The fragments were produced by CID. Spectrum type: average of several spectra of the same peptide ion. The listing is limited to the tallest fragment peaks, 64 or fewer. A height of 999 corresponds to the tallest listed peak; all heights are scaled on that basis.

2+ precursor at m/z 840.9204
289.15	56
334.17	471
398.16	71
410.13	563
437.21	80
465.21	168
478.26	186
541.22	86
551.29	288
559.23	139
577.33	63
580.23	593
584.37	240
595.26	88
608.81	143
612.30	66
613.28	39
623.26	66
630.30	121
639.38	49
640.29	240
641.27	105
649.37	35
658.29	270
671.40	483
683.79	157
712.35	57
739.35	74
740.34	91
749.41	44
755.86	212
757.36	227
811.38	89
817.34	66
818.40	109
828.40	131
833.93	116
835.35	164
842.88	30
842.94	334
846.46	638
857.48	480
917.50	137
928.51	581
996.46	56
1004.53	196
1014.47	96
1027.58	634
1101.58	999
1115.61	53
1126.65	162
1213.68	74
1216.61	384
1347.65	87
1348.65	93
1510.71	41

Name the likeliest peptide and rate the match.
AVYMDPSAPTAVSLMK [0.99]

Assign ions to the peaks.
334.17 b3, 410.13 int(YMD), 437.21 a4, 465.21 b4, 478.26 y4, 551.29 y11^2, 577.33 y5, 580.23 b5, 608.81 y12^2, 749.41 y7, 755.86 y14^2, 817.34 b8-18, 835.35 b8, 846.46 y8, 917.50 y9, 1004.53 y10, 1101.58 y11, 1216.61 y12, 1347.65 y13, 1348.65 y13 isotope, 1510.71 y14

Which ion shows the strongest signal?
It is y11 at m/z 1101.58: the last 11 residues (PSAPTAVSLMK), charge 1+.

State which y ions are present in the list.
y4, y5, y7, y8, y9, y10, y11, y12, y13 and y14.

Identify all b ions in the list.
b3, b4, b5 and b8.